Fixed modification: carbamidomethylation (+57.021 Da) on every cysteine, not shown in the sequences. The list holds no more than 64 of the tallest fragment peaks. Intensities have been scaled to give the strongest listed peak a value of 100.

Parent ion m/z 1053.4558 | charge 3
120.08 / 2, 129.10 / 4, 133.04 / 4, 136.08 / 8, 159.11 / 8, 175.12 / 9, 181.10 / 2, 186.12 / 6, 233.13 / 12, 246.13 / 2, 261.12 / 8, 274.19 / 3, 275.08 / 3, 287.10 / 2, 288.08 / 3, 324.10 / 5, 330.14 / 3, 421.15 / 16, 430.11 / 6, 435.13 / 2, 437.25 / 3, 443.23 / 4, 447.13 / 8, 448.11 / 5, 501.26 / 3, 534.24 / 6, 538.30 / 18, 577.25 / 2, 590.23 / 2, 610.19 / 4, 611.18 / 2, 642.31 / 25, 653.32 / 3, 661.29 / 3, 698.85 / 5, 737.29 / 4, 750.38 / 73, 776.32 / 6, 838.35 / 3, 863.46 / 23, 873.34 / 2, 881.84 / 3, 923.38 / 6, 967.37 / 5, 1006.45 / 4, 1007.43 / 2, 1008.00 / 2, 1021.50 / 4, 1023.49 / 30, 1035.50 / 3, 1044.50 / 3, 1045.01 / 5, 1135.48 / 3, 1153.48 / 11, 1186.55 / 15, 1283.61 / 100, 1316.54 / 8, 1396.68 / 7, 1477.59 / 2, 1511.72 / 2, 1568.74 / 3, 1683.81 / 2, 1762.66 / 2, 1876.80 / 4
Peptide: SVGKECDFTEYCNGDLPYCLPDTYVR
Probability: 0.99
Monoisotopic mass: 3157.3467 Da
Precursor mass error: -0.4 ppm
Precursor neutral mass: 3157.346 Da
Order not fixed by the main ion series: S1-E5, C6-D7, T9-E10, C12-N13
Assignments:
y10 1283.61
y6 750.38
y8 1023.49
y10(2+) 642.31
y7 863.46
y4 538.30
int PYC 421.15
y9 1186.55
int PY-28 233.13
b10 1153.48
y1 175.12
a2 159.11
imm Y 136.08
int CNGD 447.13
b11 1316.54
int PY 261.12
y11 1396.68
b8 923.38
int LPYC 534.24
b7 776.32
int GK 186.12
int YC 324.10
y11(2+) 698.85
imm C(cam) 133.04
y13 1568.74
b15(2+) 881.84
b10-18 1135.48
b5 501.26
y5 653.32
y2 274.19
y3 437.25
int CN 275.08
imm F 120.08
b15 1762.66
int NGD 287.10
y12 1511.72
b10(2+) 577.25

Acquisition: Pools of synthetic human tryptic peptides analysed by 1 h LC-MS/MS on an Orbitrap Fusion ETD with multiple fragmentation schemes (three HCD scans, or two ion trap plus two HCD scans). MS/MS fragmentation: HCD. These are synthetic peptides, not a digest.